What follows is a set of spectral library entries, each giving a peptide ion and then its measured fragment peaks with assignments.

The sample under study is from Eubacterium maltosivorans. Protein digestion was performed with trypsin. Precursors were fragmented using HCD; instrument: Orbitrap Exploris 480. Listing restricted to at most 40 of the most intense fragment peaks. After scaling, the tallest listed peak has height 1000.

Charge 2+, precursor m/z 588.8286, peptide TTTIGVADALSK
mz:129.102 ab:175 = y1-H2O
mz:135.401 ab:113
mz:175.107 ab:198 = a2
mz:185.093 ab:154 = b2-H2O
mz:187.143 ab:242
mz:203.102 ab:261 = b2
mz:218.567 ab:122
mz:268.129 ab:110
mz:286.141 ab:520 = b3-H2O
mz:393.361 ab:124
mz:478.778 ab:130 = y10-H2O(2+)
mz:495.769 ab:156
mz:496.072 ab:126
mz:529.487 ab:107
mz:533.299 ab:127 = y5
mz:604.332 ab:270 = y6
mz:648.253 ab:110
mz:703.404 ab:163 = y7
mz:760.416 ab:1000 = y8
mz:873.511 ab:366 = y9
mz:974.550 ab:298 = y10
Probability correct: 0.99

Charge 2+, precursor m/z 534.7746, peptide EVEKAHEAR
mz:102.055 ab:107 = a1
mz:117.898 ab:48
mz:125.198 ab:44
mz:129.102 ab:234
mz:175.119 ab:97 = y1
mz:183.113 ab:151
mz:201.123 ab:402 = a2
mz:211.109 ab:56 = b2-H2O
mz:229.119 ab:160 = b2
mz:240.135 ab:242
mz:241.134 ab:49
mz:246.156 ab:261 = y2
mz:356.198 ab:211 = y6(2+)
mz:358.162 ab:49 = b3
mz:375.201 ab:116 = y3
mz:411.714 ab:185 = y7-H2O(2+)
mz:420.717 ab:220 = y7(2+)
mz:470.254 ab:202 = y8(2+)
mz:512.258 ab:390 = y4
mz:513.268 ab:57
mz:517.257 ab:83
mz:521.277 ab:54
mz:525.769 ab:1000 = p-H2O(2+)
mz:539.284 ab:107 = b5-H2O
mz:583.294 ab:674 = y5
mz:711.389 ab:358 = y6
mz:823.396 ab:82 = b7
mz:840.112 ab:47
mz:840.430 ab:361 = y7
Probability correct: 0.99

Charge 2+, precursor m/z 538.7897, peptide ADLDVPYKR
mz:129.102 ab:46
mz:131.078 ab:22
mz:133.120 ab:21
mz:141.066 ab:29
mz:159.076 ab:75 = a2
mz:175.119 ab:77 = y1
mz:187.070 ab:137 = b2
mz:187.107 ab:23
mz:201.124 ab:57 = int DL-CO
mz:229.118 ab:92 = int DL
mz:254.151 ab:44
mz:282.169 ab:47 = y4(2+)
mz:300.154 ab:53 = b3
mz:318.185 ab:23
mz:331.703 ab:75 = y5(2+)
mz:344.145 ab:76 = int DLD
mz:389.214 ab:29 = y6(2+)
mz:397.174 ab:39 = b4-H2O
mz:415.182 ab:219 = b4
mz:445.760 ab:160 = y7(2+)
mz:466.275 ab:37 = y3
mz:503.273 ab:90 = y8(2+)
mz:514.248 ab:36 = b5
mz:546.302 ab:43 = y4-NH3
mz:563.329 ab:1000 = y4
mz:662.396 ab:304 = y5
mz:777.425 ab:384 = y6
mz:890.513 ab:87 = y7
Probability correct: 0.99